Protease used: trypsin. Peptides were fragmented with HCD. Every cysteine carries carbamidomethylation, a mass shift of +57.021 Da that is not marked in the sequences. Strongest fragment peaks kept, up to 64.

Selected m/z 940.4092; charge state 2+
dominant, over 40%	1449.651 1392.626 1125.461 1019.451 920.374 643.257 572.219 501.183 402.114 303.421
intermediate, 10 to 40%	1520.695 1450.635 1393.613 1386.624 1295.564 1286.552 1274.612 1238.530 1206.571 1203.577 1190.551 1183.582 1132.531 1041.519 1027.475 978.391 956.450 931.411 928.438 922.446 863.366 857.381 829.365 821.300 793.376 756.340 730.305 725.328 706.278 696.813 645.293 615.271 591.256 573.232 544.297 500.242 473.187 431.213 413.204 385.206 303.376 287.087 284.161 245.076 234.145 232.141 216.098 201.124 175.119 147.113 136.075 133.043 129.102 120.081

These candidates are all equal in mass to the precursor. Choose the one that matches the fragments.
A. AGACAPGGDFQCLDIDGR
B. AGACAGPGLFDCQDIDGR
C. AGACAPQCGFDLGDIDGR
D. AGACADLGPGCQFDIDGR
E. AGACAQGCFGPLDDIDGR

B, AGACAGPGLFDCQDIDGR. Matches (b and y ions) = 7 for A, 12 for B, 5 for C, 5 for D and 5 for E.

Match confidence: almost certain, 99%
What each peak is: 1392.626 (y_12), 1125.461 (y_9), 1449.651 (y_13), 232.141 (y_2), 978.391 (y_8), 863.366 (y_7), 696.813 (y_12^2), 725.328 (y_13^2), 1520.695 (y_14), 931.411 (prec-H2O^2), 175.119 (y_1), 133.043 (C(cam) immonium), 120.081 (F immonium), 1238.530 (y_10), 1295.564 (y_11)